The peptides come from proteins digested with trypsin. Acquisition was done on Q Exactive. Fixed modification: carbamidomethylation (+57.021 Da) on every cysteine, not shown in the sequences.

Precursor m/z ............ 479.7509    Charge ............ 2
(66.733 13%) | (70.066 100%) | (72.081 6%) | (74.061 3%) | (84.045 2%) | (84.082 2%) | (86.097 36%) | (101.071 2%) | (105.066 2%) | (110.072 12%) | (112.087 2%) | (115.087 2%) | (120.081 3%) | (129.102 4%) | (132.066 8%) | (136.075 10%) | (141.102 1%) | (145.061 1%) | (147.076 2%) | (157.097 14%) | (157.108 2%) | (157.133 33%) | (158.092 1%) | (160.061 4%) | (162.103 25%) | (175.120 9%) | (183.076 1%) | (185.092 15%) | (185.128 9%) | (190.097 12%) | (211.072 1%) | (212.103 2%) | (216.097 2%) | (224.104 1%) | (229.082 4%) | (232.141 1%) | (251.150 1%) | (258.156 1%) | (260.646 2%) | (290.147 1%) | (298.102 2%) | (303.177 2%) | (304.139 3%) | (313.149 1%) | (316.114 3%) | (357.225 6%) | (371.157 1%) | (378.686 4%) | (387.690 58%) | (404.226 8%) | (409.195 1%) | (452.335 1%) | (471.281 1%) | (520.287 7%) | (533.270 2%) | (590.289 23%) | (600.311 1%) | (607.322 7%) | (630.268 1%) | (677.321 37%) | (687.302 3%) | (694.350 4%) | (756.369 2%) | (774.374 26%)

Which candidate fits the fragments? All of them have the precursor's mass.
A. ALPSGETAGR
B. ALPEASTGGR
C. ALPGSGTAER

A, peptide ALPSGETAGR. Matched fragment ions of the b and y series: 10 for A, 6 for B and 6 for C.

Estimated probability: 99%
Matched peaks:
imm P: 70.066
imm T: 74.061
imm E-H2O: 84.045
imm L/I: 86.097
imm R-NH3: 112.087
internal-SG: 145.061
internal-PS-CO: 157.097
y1-H2O: 157.108
a2: 157.133
y1-NH3: 158.092
y1: 175.120
internal-PS: 185.092
b2: 185.128
y2: 232.141
y3: 303.177
internal-PSGE: 371.157
y8-H2O^2: 378.686
y8^2: 387.690
y4: 404.226
y5: 533.270
y6: 590.289
y7: 677.321
y8-H2O: 756.369
y8: 774.374